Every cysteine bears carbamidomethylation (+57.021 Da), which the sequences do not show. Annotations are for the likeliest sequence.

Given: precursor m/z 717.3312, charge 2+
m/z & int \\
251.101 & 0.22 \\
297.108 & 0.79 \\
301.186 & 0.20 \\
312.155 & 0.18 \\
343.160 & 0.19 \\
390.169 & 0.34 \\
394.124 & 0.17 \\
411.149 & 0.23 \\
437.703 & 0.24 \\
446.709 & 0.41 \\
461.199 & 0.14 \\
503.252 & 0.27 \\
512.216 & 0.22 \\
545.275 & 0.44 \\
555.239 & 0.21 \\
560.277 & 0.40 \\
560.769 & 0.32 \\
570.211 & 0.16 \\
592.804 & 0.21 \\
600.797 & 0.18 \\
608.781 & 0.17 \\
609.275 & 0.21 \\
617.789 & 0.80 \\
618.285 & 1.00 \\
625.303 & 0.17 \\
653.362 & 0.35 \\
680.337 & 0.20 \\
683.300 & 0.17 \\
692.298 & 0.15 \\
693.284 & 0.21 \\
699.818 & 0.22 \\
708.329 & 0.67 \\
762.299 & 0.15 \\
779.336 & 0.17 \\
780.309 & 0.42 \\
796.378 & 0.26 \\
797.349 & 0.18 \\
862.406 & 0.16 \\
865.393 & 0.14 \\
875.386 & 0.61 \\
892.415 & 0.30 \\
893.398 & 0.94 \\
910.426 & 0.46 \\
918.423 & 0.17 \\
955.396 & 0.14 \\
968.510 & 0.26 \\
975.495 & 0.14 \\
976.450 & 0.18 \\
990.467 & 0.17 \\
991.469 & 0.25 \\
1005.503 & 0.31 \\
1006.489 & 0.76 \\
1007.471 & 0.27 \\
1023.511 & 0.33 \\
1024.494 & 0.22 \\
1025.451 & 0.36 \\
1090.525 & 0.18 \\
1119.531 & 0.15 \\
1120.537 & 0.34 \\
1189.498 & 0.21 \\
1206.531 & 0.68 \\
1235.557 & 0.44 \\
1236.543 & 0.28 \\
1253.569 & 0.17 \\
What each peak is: 297.108 [y2]; 411.149 [y3]; 976.450 [y8]; 1206.531 [y10]; 797.349 [b7]; 910.426 [b8]; 1023.511 [b9]; 394.124 [y3-NH3]; 1189.498 [y10-NH3]; 312.155 [b3-NH3]; 555.239 [b5-H2O]; 692.298 [b6-H2O]; 693.284 [b6-NH3]; 779.336 [b7-H2O]; 780.309 [b7-NH3]; 390.169 [b7-H2O^2+]; 892.415 [b8-H2O]; 893.398 [b8-NH3]; 446.709 [b8-H2O^2+]; 1005.503 [b9-H2O]; 1006.489 [b9-NH3]; 503.252 [b9-H2O^2+]; 1119.531 [b10-H2O]; 1120.537 [b10-NH3]; 560.277 [b10-H2O^2+]; 560.769 [b10-NH3^2+]; 1235.557 [b11-NH3]; 617.789 [b11-H2O^2+]; 618.285 [b11-NH3^2+]; 301.186 [a3]; 708.329 [precursor-H2O^2+]; 343.160 [int. LND]
Matches:
#1 QVTEDHSLLNDY (confidence 99%)
Modifications: none; Formula: C61H92N16O24; Explained intensity: 63%; Backbone bonds with an ion: 6 of 11; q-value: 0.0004; Neutral mass: 1432.648 Da; Termini: one end was not made by the enzyme; Order not shown by the fragments: Q1-V2, T3-E4, D5-S7, D11-Y12

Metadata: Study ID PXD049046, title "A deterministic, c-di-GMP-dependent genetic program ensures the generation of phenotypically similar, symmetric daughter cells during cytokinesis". The sample was taken from Myxococcus xanthus. The sample: material: cells; treatment: biotin 100 µM and cephalexin 35 µg/ml; time: 4 h; medium: 1% CTT liquid medium; extract: streptavidin enrichment of biotinylated proteins, on-bead tryptic digest. Proteins were subjected to digestion with trypsin. Instrument: Orbitrap Exploris 480, HCD.